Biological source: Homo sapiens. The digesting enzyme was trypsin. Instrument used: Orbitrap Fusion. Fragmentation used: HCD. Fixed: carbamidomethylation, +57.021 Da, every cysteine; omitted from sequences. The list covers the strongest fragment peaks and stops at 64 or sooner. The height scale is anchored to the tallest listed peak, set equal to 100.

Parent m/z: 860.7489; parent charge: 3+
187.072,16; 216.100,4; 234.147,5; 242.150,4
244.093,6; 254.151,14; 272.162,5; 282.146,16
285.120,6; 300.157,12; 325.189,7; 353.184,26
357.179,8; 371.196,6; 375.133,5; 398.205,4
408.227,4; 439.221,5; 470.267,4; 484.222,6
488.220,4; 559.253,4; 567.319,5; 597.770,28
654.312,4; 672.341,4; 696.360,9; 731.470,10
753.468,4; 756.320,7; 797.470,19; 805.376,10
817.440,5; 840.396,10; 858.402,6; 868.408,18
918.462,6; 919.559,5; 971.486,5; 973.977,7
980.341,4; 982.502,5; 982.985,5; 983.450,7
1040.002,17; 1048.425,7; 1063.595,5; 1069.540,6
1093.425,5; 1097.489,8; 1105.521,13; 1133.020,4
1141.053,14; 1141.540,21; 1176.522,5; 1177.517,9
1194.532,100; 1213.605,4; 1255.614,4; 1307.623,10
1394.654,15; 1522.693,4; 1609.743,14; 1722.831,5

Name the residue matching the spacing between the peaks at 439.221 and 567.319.
Peak-to-peak difference 128.098; matches lysine (K), residue mass 128.095.

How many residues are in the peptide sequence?
Residue count: 23.

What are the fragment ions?
y3 at 439.22; y4 at 567.32; y5 at 696.36; y7 at 868.41; y8 at 983.45; y9 at 1097.49; y10 at 1194.53; y10^2 at 597.77; y11 at 1307.62; y11^2 at 654.31; y12 at 1394.65; y13 at 1522.69; y14 at 1609.74; y14^2 at 805.38; y15 at 1722.83; y16^2 at 918.46; y17^2 at 982.50; y18^2 at 1040.00; y19^2 at 1105.52; y20^2 at 1141.05; b2 at 187.07; b3 at 300.16; b4 at 371.20; b8 at 858.40; b9 at 971.49; y10-H2O at 1176.52; y10-NH3 at 1177.52; y17-NH3^2 at 973.98; b3-H2O at 282.15; b4-H2O at 353.18; b5-H2O at 484.22; b8-H2O at 840.40; b12-H2O at 1255.61; a3 at 272.16; internal-SQ at 216.10; internal-QL at 242.15; internal-DQ at 244.09; internal-LPN at 325.19; internal-DQL at 357.18; internal-MDQ at 375.13; internal-DQLL at 470.27; internal-MDQL at 488.22

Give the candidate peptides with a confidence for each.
{"EGIAMDQLLSQSLPNDGDEKYEK": "99%"}